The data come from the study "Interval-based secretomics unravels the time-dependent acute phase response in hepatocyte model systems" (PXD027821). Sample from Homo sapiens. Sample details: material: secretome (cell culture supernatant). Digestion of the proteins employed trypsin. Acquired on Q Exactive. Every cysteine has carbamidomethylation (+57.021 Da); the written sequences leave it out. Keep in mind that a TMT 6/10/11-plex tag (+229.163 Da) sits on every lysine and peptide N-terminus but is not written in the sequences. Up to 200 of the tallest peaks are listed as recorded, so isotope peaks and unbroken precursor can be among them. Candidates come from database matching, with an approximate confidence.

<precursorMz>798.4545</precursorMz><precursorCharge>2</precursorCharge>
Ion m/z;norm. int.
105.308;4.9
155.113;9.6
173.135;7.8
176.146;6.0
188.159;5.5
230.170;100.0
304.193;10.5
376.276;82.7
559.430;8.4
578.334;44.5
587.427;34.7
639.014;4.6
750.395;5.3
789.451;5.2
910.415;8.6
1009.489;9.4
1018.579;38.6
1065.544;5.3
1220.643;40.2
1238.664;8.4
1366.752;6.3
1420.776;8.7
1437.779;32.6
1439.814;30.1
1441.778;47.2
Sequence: KVCGDSDK - 99%
Mods: only the fixed ones
Chemical formula: C59[13C]12H121N14[15N]3O21S
Calculated monoisotopic mass: 1594.8957 Da
Error: -0.8 ppm
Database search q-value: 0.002
Protein: T-complex protein 1 subunit zeta (CCT6A, P40227)
Location: 280-287
Species: Homo sapiens
Neutral mass: 1594.894 Da
Residues whose order the peaks leave open: G4-D5, S6-D7
Fragment matches:
whole tag 230.170
y1 376.276
y3 578.334
b7 1220.643
b5 1018.579
b1 587.427
y7 1009.489
y6 910.415
a1 559.430
y5 750.395
precursor-H2O(2+) 789.451